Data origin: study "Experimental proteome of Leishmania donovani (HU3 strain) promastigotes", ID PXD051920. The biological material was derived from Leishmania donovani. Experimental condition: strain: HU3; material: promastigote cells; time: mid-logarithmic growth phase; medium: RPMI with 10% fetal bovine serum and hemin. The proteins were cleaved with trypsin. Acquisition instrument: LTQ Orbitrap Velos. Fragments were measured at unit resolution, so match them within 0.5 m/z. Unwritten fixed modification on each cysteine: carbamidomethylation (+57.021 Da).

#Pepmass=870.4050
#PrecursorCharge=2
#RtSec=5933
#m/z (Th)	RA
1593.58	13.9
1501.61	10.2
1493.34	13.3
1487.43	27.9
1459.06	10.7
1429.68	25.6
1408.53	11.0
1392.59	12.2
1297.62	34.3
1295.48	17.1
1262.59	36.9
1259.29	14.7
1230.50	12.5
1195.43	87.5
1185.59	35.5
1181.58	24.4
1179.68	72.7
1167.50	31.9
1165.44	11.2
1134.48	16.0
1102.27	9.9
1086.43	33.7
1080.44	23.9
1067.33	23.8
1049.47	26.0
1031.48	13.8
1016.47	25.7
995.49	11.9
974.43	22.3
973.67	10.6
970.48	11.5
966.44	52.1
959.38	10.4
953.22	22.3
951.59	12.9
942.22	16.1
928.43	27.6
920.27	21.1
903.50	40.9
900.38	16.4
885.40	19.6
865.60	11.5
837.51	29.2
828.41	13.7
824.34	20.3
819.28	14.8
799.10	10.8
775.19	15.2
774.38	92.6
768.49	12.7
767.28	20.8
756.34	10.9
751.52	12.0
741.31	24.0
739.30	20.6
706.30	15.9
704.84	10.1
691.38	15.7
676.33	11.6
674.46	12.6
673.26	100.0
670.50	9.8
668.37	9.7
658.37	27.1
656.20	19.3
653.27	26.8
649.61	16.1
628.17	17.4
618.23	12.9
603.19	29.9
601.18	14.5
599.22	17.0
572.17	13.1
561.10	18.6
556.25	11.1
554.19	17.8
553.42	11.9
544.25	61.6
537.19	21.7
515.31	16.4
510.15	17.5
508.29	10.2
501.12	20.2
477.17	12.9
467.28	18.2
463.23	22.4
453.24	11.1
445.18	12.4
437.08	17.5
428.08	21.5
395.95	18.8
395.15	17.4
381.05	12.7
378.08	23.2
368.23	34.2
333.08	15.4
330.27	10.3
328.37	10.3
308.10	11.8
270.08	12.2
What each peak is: y_6 673.26, y_7 +T 774.38, y_8 +E 903.50, y_9 +L 1016.47, y_10 +Y 1179.68, b_3 +GCD 333.08, b_5 +EV 561.10, b_7 +YL 837.51, b_8 +E 966.44, b_9 +T 1067.33, b_6-H2O 706.30, b_7-H2O 819.28, b_9-H2O 1049.47, y_7 13C 775.19
Candidates, best first:
  GCDEVYLETPTSNVR, 0.90
Chemical formula: C72H114N20O28S
Monoisotopic mass: 1738.7832 Da
Error: +7.0 ppm
Backbone bonds with an ion: 6 of 14
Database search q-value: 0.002
Taxon: Leishmania donovani
Residues whose order the peaks leave open: G1-D3, E4-V5, P10-R15